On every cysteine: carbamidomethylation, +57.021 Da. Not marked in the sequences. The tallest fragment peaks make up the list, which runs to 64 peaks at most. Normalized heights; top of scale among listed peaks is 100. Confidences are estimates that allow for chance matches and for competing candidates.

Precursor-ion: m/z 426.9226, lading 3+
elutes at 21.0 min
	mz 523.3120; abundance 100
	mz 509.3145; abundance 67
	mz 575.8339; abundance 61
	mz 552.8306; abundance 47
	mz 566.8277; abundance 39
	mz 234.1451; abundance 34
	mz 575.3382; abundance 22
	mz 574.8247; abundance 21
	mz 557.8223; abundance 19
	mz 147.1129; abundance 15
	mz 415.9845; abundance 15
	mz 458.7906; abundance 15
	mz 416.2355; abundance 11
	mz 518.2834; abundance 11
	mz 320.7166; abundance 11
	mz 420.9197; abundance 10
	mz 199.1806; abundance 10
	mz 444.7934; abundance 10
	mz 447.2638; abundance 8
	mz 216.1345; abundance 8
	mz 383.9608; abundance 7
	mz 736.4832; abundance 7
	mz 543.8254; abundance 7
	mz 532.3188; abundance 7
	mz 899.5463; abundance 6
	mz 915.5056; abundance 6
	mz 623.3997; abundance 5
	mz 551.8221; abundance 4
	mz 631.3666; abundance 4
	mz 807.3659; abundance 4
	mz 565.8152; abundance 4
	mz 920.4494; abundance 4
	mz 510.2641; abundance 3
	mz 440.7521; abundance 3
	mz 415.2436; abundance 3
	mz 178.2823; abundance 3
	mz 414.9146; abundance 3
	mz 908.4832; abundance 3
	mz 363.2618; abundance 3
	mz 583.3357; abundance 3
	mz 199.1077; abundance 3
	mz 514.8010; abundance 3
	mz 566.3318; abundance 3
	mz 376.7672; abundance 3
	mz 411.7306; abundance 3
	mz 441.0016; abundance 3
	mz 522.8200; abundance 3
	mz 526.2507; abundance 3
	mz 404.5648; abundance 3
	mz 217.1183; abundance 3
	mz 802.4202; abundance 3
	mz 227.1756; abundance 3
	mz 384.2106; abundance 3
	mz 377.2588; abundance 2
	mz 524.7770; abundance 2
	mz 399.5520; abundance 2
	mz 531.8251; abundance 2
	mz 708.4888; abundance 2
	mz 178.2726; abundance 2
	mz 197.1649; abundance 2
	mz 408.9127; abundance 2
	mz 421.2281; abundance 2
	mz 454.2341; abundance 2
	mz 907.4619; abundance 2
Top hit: IIRTRIYESK, probability 0.99
Modifications: none
Formula: C57H99N17O16
Monoisotopic mass: 1277.7456 Da
Precursor error: +0.3 ppm
Explained intensity: 48%
Backbone bonds with an ion: 7 of 9
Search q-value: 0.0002
Precursor neutral mass: 1277.746 Da
Order taken from the database: R3-R5
Peaks accounted for:
	mz 523.3120; abundance 100; label b8++
	mz 509.3145; abundance 67; label none
	mz 575.8339; abundance 61; label none
	mz 552.8306; abundance 47; label none
	mz 566.8277; abundance 39; label b9++
	mz 234.1451; abundance 34; label y2
	mz 575.3382; abundance 22; label none
	mz 574.8247; abundance 21; label y9-NH3++
	mz 557.8223; abundance 19; label b9-H2O++
	mz 147.1129; abundance 15; label y1
	mz 415.9845; abundance 15; label none
	mz 458.7906; abundance 15; label b7++
	mz 416.2355; abundance 11; label none
	mz 518.2834; abundance 11; label y8-NH3++
	mz 320.7166; abundance 11; label b5++
	mz 420.9197; abundance 10; label prec-H2O+++
	mz 199.1806; abundance 10; label a2
	mz 444.7934; abundance 10; label none
	mz 447.2638; abundance 8; label none
	mz 216.1345; abundance 8; label y2-H2O
	mz 383.9608; abundance 7; label none
	mz 736.4832; abundance 7; label b6-NH3
	mz 543.8254; abundance 7; label none
	mz 532.3188; abundance 7; label none
	mz 899.5463; abundance 6; label b7-NH3
	mz 915.5056; abundance 6; label none
	mz 623.3997; abundance 5; label b5-NH3
	mz 551.8221; abundance 4; label none
	mz 631.3666; abundance 4; label none
	mz 807.3659; abundance 4; label none
	mz 565.8152; abundance 4; label none
	mz 920.4494; abundance 4; label none
	mz 510.2641; abundance 3; label none
	mz 440.7521; abundance 3; label none
	mz 415.2436; abundance 3; label none
	mz 178.2823; abundance 3; label none
	mz 414.9146; abundance 3; label none
	mz 908.4832; abundance 3; label none
	mz 363.2618; abundance 3; label none
	mz 583.3357; abundance 3; label y9++
	mz 199.1077; abundance 3; label none
	mz 514.8010; abundance 3; label b8-NH3++
	mz 566.3318; abundance 3; label none
	mz 376.7672; abundance 3; label none
	mz 411.7306; abundance 3; label none
	mz 441.0016; abundance 3; label none
	mz 522.8200; abundance 3; label none
	mz 526.2507; abundance 3; label y4
	mz 404.5648; abundance 3; label none
	mz 217.1183; abundance 3; label y2-NH3
	mz 802.4202; abundance 3; label none
	mz 227.1756; abundance 3; label b2
	mz 384.2106; abundance 3; label none
	mz 377.2588; abundance 2; label b6++
	mz 524.7770; abundance 2; label none
	mz 399.5520; abundance 2; label none
	mz 531.8251; abundance 2; label none
	mz 708.4888; abundance 2; label none
	mz 178.2726; abundance 2; label none
	mz 197.1649; abundance 2; label none
	mz 408.9127; abundance 2; label none
	mz 421.2281; abundance 2; label none
	mz 454.2341; abundance 2; label none
	mz 907.4619; abundance 2; label none

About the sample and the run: The study's record names Homo sapiens and Mus musculus. Protein digestion was performed with trypsin. Instrument = Orbitrap Fusion Lumos; fragmentation = HCD.